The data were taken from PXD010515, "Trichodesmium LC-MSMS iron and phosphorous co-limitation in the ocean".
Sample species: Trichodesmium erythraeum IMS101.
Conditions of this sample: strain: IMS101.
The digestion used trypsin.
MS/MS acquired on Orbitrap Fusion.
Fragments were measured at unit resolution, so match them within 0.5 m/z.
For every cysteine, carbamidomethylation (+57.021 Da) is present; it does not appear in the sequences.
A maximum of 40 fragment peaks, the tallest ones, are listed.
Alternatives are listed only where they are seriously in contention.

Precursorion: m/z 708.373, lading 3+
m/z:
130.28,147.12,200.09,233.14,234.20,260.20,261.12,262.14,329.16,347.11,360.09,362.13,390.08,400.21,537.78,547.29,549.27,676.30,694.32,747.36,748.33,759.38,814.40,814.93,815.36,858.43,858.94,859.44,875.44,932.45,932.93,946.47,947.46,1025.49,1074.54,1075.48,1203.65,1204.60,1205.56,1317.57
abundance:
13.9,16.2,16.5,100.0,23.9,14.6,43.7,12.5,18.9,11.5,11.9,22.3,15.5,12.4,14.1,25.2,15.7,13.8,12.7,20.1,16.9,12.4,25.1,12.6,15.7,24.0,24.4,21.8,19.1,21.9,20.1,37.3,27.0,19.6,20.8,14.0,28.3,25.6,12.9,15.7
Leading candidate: FLFAQEAIEKAQAETGEIK
Confidence: high
Runners-up: none
PTMs: none; Formula: C96H151N23O31; Explained intensity: 62%; Observed mass: 2122.097 Da; Order not fixed by the main ion series: F1-L2, F3-A4, A7-I8, T15-E17
Assigned peaks:
y1+ 147.12
a2+ 233.14
y2+ 260.20
b2+ 261.12
y10++ 537.78
y5+ 547.29
y15+++ 549.27
y6+ 676.30
y13++ 694.32
y7+ 747.36
y14++ 759.38
y15-NH3++ or y15-H2O++ 814.40
y16++ or y8-NH3+ 858.43
y8+ 875.44
b17++ 932.93
y9+ 946.47
y9+ isotope 947.46
y10+ 1074.54
y10+ isotope 1075.48
y11+ 1203.65
y11+ isotope 1204.60